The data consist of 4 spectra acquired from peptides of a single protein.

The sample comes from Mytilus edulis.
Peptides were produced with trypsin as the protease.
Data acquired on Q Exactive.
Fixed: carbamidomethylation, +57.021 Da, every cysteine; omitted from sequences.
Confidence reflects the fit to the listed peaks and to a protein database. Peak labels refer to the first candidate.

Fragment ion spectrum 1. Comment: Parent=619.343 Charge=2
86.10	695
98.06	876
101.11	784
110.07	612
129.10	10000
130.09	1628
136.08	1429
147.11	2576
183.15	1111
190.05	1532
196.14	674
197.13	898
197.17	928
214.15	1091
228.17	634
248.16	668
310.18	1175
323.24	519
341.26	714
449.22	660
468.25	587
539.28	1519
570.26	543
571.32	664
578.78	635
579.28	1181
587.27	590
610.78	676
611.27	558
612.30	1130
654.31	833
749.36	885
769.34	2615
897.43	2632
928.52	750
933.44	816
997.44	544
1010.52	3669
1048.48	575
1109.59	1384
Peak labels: 147.11 = y1; 310.18 = y2; 468.25 = y4; 539.28 = y5; 654.31 = y6; 769.34 = y7; 897.43 = y8; 449.22 = y8 2+; 1010.52 = y9; 1109.59 = y10; 228.17 = b2; 341.26 = b3; 129.10 = y1-H2O; 130.09 = y1-NH3; 323.24 = b3-H2O; 101.11 = a1; 86.10 = immonium L/I; 136.08 = immonium Y
ID: KVIKDDAGTYK, near certain

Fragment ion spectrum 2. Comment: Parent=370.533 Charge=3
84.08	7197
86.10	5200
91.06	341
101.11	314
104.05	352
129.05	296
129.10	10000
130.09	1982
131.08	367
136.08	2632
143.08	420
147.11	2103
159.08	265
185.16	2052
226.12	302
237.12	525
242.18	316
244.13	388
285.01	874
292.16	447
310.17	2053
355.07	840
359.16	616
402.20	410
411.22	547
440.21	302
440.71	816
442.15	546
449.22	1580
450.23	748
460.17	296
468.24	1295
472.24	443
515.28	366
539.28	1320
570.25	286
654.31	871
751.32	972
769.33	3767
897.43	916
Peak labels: 147.11 = y1; 310.17 = y2; 411.22 = y3; 468.24 = y4; 539.28 = y5; 654.31 = y6; 769.33 = y7; 897.43 = y8; 449.22 = y8 2+; 129.10 = y1-H2O; 130.09 = y1-NH3; 292.16 = y2-H2O; 450.23 = y4-H2O; 751.32 = y7-H2O; 440.21 = y8-H2O 2+; 440.71 = y8-NH3 2+; 185.16 = a2; 131.08 = GT-CO internal; 159.08 = GT internal; 242.18 = IK internal; 244.13 = KD internal; 359.16 = KDD internal; 472.24 = IKDD internal; 84.08 = immonium K-NH3; 86.10 = immonium L/I; 101.11 = immonium K; 136.08 = immonium Y
ID: VIKDDAGTYK, near certain

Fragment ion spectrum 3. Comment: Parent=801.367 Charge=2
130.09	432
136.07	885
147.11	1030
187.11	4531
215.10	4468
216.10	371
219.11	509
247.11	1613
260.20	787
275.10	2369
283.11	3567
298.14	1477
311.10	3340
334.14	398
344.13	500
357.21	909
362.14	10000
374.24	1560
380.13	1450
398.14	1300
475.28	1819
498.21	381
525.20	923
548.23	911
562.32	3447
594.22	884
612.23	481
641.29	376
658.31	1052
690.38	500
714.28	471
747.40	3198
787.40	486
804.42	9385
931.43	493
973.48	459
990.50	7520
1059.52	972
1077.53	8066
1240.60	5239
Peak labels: 147.11 = y1; 260.20 = y2; 374.24 = y3; 475.28 = y4; 562.32 = y5; 690.38 = y6; 747.40 = y7; 804.42 = y8; 990.50 = y9; 1077.53 = y10; 1240.60 = y11; 215.10 = b2; 362.14 = b3; 525.20 = b4; 612.23 = b5; 130.09 = y1-NH3; 357.21 = y3-NH3; 787.40 = y8-NH3; 1059.52 = y10-H2O; 298.14 = b3-CH4SO; 344.13 = b3-H2O; 548.23 = b5-CH4SO; 594.22 = b5-H2O; 187.11 = a2; 334.14 = a3; 216.10 = QS internal; 247.11 = VM[+15.9949] internal; 283.11 = M[+15.9949]Y-CO internal; 311.10 = M[+15.9949]Y internal; 380.13 = M[+15.9949]YS-H2O internal; 398.14 = M[+15.9949]YS internal; 136.07 = immonium Y
ID: DVM[+15.9949]YSWGGQSTNIK, near certain

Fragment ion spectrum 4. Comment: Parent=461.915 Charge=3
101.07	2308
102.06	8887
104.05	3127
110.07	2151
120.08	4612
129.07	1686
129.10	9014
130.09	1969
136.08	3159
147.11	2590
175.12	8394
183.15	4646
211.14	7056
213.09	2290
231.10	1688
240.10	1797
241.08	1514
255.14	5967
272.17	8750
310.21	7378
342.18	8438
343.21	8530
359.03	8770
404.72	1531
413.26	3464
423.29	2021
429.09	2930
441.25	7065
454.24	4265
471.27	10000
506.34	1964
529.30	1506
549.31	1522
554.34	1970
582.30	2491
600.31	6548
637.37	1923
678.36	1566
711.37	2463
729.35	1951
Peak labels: 175.12 = y1; 272.17 = y2; 343.21 = y3; 471.27 = y4; 600.31 = y5; 729.35 = y6; 342.18 = b3; 441.25 = b4; 554.34 = b5; 255.14 = y2-NH3; 454.24 = y4-NH3; 582.30 = y5-H2O; 637.37 = b6-H2O; 413.26 = a4; 183.15 = PL-CO internal; 211.14 = PL internal; 213.09 = TE-H2O internal; 231.10 = TE internal; 310.21 = PLV internal; 423.29 = PLVI internal; 101.07 = immonium Q; 102.06 = immonium E; 104.05 = immonium M
ID: MPLVITEEQAPR, near certain

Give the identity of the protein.
NCAM (MEDL_9544, A0A8S3QLI7).

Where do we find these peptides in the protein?
MPLVITEEQAPR (111-122), KVIKDDAGTYK (264-274), VIKDDAGTYK (265-274), DVMYSWGGQSTNIK (409-422).

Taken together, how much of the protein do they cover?
37 of its 566 residues (7%).